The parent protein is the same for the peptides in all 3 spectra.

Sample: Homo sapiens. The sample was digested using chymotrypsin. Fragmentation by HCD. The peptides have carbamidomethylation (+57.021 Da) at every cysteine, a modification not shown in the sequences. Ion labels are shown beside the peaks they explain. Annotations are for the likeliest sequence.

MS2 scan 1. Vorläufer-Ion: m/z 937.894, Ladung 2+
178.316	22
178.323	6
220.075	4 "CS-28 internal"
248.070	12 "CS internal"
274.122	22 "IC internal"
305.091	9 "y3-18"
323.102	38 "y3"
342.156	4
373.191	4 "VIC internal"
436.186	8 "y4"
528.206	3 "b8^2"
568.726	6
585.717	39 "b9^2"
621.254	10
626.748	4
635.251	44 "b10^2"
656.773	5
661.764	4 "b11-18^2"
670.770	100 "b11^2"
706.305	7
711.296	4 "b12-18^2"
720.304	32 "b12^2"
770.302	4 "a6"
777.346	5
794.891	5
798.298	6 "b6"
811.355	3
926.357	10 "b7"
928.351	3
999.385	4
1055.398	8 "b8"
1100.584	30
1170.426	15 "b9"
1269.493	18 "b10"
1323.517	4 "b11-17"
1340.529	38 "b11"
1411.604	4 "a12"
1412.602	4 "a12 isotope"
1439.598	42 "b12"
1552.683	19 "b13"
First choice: FHDCTHQEDVAVICSG, 99%

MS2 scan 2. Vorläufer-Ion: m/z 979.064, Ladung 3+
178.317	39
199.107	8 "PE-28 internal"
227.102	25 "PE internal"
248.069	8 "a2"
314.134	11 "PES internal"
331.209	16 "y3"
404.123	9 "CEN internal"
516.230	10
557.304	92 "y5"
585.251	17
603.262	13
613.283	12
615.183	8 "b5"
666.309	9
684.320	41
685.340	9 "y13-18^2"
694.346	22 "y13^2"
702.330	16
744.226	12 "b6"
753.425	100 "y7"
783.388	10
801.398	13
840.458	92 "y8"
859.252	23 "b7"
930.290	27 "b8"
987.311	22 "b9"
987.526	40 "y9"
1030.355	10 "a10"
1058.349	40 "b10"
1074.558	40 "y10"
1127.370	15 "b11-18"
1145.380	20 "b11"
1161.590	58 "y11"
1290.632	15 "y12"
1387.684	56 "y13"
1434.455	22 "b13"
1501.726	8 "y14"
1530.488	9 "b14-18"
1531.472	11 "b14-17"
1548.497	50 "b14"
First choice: DCSHDEDAGASCENPESSFSPVPEGVR, 99%

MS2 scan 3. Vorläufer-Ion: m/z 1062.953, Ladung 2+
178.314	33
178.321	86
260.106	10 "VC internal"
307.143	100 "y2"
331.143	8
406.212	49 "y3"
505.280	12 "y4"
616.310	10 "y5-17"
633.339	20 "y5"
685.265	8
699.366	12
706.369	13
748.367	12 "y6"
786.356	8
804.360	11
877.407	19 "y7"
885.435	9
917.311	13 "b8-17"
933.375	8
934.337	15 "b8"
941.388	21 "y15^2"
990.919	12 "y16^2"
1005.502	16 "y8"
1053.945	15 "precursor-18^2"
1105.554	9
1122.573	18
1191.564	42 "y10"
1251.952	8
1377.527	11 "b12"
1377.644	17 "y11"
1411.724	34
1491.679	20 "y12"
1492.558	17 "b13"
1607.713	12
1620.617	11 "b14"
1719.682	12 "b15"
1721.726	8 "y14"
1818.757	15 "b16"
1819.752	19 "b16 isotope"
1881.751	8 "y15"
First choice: GSVCDDNWGEKEDQVVCK, 99%

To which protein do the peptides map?
CD5 antigen-like (CD5L, O43866).

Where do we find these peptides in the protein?
DCSHDEDAGASCENPESSFSPVPEGVR (113-139), GSVCDDNWGEKEDQVVCK (266-283), FHDCTHQEDVAVICSG (332-347).

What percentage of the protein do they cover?
Residue count: 61 covered of 347 total (18%).